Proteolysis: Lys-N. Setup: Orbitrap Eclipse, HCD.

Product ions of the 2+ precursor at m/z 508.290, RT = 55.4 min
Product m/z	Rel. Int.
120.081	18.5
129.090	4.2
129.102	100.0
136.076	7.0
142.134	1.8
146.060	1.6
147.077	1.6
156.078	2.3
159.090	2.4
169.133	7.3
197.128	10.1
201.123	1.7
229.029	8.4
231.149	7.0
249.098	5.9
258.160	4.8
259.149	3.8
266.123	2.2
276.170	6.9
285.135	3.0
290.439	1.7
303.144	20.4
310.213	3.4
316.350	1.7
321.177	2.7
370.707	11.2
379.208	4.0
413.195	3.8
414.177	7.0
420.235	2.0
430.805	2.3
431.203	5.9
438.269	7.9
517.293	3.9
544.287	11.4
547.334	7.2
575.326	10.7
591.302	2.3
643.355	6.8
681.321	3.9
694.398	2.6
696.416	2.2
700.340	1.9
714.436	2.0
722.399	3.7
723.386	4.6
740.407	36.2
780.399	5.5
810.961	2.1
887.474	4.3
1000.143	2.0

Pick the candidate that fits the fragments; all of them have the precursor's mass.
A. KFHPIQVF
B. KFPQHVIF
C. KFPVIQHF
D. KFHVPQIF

(C)
Matched b and y fragment ions: 4 for A, 5 for B, 8 for C and 4 for D.

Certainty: confident, 99%
Peaks accounted for:
imm F	120.081
b2-H2O	258.160
b2	276.170
y2-H2O	285.135
y2	303.144
PVI internal	310.213
y6++	370.707
IQH internal	379.208
y3-H2O	413.195
y3-NH3	414.177
y3	431.203
PVIQ internal	438.269
y4	544.287
PVIQH internal	575.326
y5	643.355
y6-NH3	723.386
y6	740.407
y7	887.474